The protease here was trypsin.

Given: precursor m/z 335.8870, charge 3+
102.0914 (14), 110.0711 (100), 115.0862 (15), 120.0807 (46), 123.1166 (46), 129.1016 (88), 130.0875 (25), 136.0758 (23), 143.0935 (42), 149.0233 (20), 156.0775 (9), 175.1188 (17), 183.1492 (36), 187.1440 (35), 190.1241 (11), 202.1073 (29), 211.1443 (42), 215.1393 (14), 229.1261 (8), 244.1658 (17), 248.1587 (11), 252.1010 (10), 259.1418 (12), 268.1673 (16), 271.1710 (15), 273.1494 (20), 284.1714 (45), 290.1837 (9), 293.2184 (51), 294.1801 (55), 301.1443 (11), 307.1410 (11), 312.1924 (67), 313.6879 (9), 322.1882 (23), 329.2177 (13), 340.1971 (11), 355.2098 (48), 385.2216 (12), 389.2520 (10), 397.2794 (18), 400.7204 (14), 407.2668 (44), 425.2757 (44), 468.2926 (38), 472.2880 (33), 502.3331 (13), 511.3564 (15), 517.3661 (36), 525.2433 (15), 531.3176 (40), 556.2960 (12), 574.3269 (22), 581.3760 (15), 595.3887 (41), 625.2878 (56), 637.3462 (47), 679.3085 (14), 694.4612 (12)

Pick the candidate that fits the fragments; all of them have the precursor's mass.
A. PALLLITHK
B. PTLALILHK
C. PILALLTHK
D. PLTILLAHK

PLTILLAHK, candidate D.

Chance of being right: 0.98
Fragment ions: 110.0711 -> H immonium, 129.1016 -> y1-18, 130.0875 -> y1-17, 183.1492 -> a2, 211.1443 -> b2, 284.1714 -> y2, 294.1801 -> b3-18, 312.1924 -> b3, 322.1882 -> int LAH, 355.2098 -> y3, 389.2520 -> y7-18^2+, 397.2794 -> a4, 407.2668 -> b4-18, 425.2757 -> b4, 468.2926 -> y4, 581.3760 -> y5, 694.4612 -> y6